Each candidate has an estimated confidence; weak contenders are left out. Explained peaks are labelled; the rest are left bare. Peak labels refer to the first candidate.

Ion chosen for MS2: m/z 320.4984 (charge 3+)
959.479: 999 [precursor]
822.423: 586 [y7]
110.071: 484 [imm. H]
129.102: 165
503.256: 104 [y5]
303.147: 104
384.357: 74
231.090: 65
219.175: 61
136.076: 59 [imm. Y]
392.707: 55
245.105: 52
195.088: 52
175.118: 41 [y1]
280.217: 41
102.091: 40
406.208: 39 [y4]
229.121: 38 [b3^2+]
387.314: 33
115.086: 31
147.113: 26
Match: HYRPGSSR, probability 0.95
PTMs: none
Chemical formula: C40H62N16O12
Monoisotopic mass: 958.4733 Da
Mass error: +0.1 ppm
Matched intensity: 75%
Measured neutral mass: 958.473 Da
Stretches of unproven order: Y2-R3, G5-S7

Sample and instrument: Cleavage enzyme: trypsin.